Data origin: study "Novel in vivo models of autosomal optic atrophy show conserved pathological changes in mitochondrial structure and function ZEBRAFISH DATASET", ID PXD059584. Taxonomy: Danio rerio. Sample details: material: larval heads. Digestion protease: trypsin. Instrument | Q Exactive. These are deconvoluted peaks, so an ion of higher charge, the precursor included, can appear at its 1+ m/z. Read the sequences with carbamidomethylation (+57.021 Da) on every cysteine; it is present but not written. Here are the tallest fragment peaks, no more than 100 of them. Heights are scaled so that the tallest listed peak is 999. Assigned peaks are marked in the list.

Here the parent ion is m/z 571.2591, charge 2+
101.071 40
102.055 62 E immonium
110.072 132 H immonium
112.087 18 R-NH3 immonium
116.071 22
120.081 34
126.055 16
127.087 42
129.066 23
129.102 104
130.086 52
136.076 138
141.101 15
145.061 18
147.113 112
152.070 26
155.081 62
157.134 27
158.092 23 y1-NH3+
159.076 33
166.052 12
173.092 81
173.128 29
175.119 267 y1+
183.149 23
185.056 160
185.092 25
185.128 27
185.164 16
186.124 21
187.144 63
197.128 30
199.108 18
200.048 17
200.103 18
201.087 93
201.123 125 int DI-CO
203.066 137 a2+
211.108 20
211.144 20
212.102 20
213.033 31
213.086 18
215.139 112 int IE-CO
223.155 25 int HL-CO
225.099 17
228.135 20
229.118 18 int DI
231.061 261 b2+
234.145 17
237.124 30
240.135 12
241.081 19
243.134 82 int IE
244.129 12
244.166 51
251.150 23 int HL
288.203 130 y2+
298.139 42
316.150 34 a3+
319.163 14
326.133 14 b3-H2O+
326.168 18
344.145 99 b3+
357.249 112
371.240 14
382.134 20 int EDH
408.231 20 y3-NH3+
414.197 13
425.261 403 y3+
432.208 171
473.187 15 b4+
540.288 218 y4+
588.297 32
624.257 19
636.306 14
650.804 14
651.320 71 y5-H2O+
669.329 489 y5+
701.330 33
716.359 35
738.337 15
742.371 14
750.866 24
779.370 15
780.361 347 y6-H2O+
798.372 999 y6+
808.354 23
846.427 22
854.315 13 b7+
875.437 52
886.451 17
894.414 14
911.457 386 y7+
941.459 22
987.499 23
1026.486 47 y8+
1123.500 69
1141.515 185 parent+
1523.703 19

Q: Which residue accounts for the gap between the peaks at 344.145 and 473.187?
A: The spacing of 129.042 matches glutamate (E), whose residue mass is 129.043.

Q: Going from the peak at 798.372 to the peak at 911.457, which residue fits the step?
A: Observed difference: 113.085. Matching residue: leucine or isoleucine (L/I). Residue mass: 113.084.

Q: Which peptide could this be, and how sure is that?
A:
1) DDIEEDHLR | 0.99

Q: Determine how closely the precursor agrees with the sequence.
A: The theoretical m/z is 571.2596, which gives an error of -0.9 ppm.

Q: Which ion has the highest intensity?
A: m/z 798.372 is y6+: the last 6 residues (EEDHLR), charge 1+.

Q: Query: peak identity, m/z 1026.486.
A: Peak m/z 1026.486 -> y8+: the last 8 residues (DIEEDHLR), charge 1+.